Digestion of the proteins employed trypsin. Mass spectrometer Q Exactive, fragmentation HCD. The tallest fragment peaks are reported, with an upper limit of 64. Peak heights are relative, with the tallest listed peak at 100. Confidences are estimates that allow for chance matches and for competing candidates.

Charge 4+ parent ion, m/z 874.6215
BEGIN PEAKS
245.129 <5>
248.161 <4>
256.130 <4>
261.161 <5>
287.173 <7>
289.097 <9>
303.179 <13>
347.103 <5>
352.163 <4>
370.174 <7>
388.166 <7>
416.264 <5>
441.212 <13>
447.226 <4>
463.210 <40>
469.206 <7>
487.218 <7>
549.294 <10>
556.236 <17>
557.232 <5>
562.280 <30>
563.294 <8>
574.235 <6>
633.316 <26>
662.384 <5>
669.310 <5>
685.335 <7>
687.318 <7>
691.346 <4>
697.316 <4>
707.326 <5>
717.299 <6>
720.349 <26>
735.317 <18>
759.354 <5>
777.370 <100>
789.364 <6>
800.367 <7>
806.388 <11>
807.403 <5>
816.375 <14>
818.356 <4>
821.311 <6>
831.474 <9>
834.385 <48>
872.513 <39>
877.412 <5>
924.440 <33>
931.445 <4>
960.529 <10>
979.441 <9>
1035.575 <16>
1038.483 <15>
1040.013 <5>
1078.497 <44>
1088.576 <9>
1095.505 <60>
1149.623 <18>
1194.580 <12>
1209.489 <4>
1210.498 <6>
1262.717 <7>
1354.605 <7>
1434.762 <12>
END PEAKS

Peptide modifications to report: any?
Yes. Reportable: carbamidomethylation on C5, carbamidomethylation on C17, carbamidomethylation on C20, carbamidomethylation on C21 and carbamidomethylation on C30.

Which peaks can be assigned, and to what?
303.179 y3+ | 463.210 y4+ | 562.280 y5+ | 633.316 y6+ | 720.349 y7+ | 777.370 y8+ | 924.440 y9+ | 1038.483 y10+ | 1095.505 y11+ | 1194.580 y12+ | 1354.605 y13+ | 1209.489 y23++ | 261.161 b2+ | 447.226 b4+ | 735.317 b7+ | 834.385 b8+ | 931.445 b9+ | 1078.497 b10+ | 352.163 y7-NH3++ | 759.354 y8-H2O+ | 717.299 b7-H2O+ | 816.375 b8-H2O+ | 707.326 a7+ | 806.388 a8+ | 245.129 internal-PF | 256.130 internal-PGT | 289.097 internal-C(cam)GA | 347.103 internal-GEC(cam) | 370.174 internal-PGTN | 388.166 internal-C(cam)GAV | 441.212 internal-PGTNA | 556.236 internal-PGTNAD

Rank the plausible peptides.
FLGEC(cam)GAVPFPGTNADC(cam)TSC(cam)C(cam)VGNFGSAVC(cam)AGR
Match confidence: 0.99

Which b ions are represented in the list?
b2, b4, b7, b8, b9 and b10.

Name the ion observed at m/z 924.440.
m/z 924.440 is identified as y9+, representing the last 9 residues (FGSAVCAGR), charge 1+.

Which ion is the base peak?
m/z 777.370 corresponds to y8+, i.e. the last 8 residues (GSAVCAGR), charge 1+.

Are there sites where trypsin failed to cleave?
No missed sites.